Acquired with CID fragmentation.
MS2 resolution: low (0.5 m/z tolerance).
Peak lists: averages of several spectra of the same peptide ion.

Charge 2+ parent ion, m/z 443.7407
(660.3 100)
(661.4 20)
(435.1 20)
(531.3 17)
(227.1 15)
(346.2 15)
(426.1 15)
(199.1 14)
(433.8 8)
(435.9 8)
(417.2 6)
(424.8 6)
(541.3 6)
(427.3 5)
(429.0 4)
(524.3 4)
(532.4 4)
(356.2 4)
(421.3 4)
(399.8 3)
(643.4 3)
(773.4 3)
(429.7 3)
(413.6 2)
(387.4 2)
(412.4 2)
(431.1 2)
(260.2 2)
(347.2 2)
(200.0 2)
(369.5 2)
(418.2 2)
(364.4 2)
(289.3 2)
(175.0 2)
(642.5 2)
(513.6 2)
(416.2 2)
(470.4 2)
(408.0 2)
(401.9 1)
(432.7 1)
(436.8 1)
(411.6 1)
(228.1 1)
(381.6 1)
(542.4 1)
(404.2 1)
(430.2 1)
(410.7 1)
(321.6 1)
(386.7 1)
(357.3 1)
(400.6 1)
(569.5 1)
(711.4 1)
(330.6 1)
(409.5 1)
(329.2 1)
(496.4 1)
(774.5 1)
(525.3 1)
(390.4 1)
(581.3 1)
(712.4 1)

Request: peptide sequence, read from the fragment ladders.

The precursor m/z of 443.7407 at charge 2+ translates to a neutral mass of 885.467 Da.

y-ion ladder, read starting at the C-terminus, from H2O plus a proton (19.018):
y? 346.2: +327.2 = residues left unassigned
y? 417.2: +71.0 = A
y? 531.3: +114.1 = N
y? 660.3: +129.0 = E
y? 773.4: +113.1 = L/I
From the last y ion up to MH+: 113.1 = L/I

Reading the b ions from the N-terminus, with a proton (1.007) as the start:
b2 227.1: +226.1 = tentatively E + P, or L/I + L/I, order unknown
b3 356.2: +129.1 = E
b5 541.3: +185.1 = tentatively A + N, or G + K/Q, order unknown
Beyond the last b ion, up to the whole peptide (MH+, less water): 327.2 = residues left unassigned

Combined: LLENA<327.2>. These steps give only the mass of each gap. L = Leu or Ile.

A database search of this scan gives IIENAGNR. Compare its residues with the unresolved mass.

GNR accounts for the 327.2 gap (calc. 327.166).
Peptide mass: 885.467 Da (calculated).

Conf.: confident
Annotation: {"a2": 199.1, "b2": 227.1, "y3": 346.2, "b3": 356.2, "b3 isotope": 357.3, "y7^2+": 387.4, "y4": 417.2, "y4 isotope": 418.2, "b5-NH3": 524.3, "b5-NH3 isotope": 525.3, "y5": 531.3, "y5 isotope": 532.4, "b5": 541.3, "b5 isotope": 542.4, "y6": 660.3, "y6 isotope": 661.4, "y7": 773.4, "y7 isotope": 774.5}